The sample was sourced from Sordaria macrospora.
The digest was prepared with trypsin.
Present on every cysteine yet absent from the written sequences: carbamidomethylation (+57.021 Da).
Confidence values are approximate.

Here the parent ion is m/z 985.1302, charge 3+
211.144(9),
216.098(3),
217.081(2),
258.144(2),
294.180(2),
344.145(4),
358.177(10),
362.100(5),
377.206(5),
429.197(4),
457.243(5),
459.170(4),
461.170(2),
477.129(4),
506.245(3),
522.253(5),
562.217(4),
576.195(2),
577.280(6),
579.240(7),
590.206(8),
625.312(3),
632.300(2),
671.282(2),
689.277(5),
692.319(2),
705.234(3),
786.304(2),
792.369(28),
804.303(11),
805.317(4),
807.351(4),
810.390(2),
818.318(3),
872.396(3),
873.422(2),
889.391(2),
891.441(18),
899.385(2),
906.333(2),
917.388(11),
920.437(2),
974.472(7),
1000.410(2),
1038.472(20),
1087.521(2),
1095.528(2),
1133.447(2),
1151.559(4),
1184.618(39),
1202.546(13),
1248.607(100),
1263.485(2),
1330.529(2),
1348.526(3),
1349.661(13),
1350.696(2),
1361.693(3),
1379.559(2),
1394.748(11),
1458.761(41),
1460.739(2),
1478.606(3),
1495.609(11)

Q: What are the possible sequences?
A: VDMDDLDITDTNFPLPLM[Oxidation]VSQAETEK
Conf.: almost certain, 99%

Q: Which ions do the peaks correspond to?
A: y3 (377.206), y4 (506.245), y5 (577.280), y7 (792.369), y8 (891.441), y9 (1038.472), y10 (1151.559), y11 (1248.607), y12 (1361.693), y13 (1458.761), b4 (461.170), b5 (576.195), b6 (689.277), b7 (804.303), b8 (917.388), b13 (1495.609), y2-H2O (258.144), y8-H2O (873.422), y9-CH4SO (974.472), y11-CH4SO (1184.618), y13-CH4SO (1394.748), b7-H2O (786.304), b8-H2O (899.385), b12-H2O (1330.529), b13-NH3 (1478.606), a8 (889.391), int PL (211.144), int TN (216.098), int TD (217.081), int DDL (344.145), int PLM[Oxidation] (358.177), int DMD (362.100), int PLM[Oxidation]V (457.243), int DDLD (459.170), int DMDD (477.129)